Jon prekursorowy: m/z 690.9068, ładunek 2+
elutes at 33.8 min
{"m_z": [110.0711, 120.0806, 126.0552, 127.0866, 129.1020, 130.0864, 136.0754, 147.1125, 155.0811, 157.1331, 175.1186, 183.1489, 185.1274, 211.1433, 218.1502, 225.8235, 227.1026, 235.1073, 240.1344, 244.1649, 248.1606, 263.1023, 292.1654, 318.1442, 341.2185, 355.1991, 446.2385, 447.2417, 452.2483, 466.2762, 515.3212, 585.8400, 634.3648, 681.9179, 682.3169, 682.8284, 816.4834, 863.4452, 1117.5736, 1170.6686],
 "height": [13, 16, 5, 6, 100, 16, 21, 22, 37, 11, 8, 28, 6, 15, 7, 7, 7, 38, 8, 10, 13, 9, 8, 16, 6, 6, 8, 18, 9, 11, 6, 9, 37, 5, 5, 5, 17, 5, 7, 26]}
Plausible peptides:
1. LPPEKPLTSSLAK 0.90
Modifications: none | Elemental formula: C63H109N15O19 | Share of listed intensity explained: 48% | Cleavages seen: 5 of 12 | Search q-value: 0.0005 | Protein: Bromodomain-containing protein 7 (BRD7, Q9NPI1) | Position in protein: 115-127 | Species: Homo sapiens | Precursor neutral mass: 1379.799 Da | Peptide ends: one end was not made by the enzyme
Marked peaks:
y1-H2O: 129.1020
y1-NH3: 130.0864
y1: 147.1125
a2: 183.1489
b2: 211.1433
y2: 218.1502
internal PEK: 355.1991
internal PPEK: 452.2483
y11++: 585.8400
y12++: 634.3648
y8: 816.4834
y11: 1170.6686

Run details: The analysed material came from Homo sapiens. Sample conditions: strain: Expi293F; material: purified recombinant PBAF complex bound to acetylated nucleosome; treatment: DSS cross-linking with ADP-BeF3. Protein digestion was performed with trypsin. MS/MS on Q Exactive, fragmentation by HCD.